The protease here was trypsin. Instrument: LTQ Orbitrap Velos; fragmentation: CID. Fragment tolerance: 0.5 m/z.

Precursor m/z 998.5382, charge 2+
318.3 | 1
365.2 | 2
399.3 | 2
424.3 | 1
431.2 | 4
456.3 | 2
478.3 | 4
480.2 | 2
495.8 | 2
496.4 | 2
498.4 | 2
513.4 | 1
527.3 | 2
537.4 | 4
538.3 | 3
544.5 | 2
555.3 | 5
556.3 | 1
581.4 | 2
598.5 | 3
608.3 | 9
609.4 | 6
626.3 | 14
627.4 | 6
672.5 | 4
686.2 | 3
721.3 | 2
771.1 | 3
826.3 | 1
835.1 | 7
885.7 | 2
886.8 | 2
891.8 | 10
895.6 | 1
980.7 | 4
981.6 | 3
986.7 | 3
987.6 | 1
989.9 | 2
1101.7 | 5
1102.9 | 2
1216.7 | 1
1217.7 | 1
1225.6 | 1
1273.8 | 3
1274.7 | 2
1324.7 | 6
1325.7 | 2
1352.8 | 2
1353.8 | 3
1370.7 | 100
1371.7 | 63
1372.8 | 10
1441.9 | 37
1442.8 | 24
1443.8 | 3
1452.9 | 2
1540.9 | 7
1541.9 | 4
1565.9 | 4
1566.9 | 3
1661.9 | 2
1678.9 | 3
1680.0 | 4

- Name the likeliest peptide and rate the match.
  TLLQVAPGDDTNVQILGGGK, probability 0.99

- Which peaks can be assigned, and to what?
  318.3 y4+
431.2 y5+
544.5 y6+
672.5 y7+
885.7 y9+
986.7 y10+
1101.7 y11+
1273.8 y13+
1370.7 y14+
686.2 y14++
1441.9 y15+
721.3 y15++
1540.9 y16+
771.1 y16++
835.1 y17++
891.8 y18++
456.3 b4+
555.3 b5+
626.3 b6+
1225.6 b12+
1324.7 b13+
1565.9 b15+
1678.9 b16+
1353.8 y14-NH3+
537.4 b5-H2O+
608.3 b6-H2O+
598.5 a6+
556.3 b5+ M+1
627.4 b6+ M+1
987.6 y10+ M+1
1102.9 y11+ M+1
1274.7 y13+ M+1
1325.7 b13+ M+1
1371.7 y14+ M+1
1442.8 y15+ M+1
1541.9 y16+ M+1
1566.9 b15+ M+1
1680.0 b16+ M+1

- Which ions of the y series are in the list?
  y4, y5, y6, y7, y9, y10, y11, y13, y14, y15, y16, y17 and y18.

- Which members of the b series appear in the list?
  b4, b5, b6, b12, b13, b15 and b16.

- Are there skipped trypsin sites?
  None were missed.

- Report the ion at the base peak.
  What appears at m/z 1370.7 is y14+, namely the last 14 residues (PGDDTNVQILGGGK), charge 1+.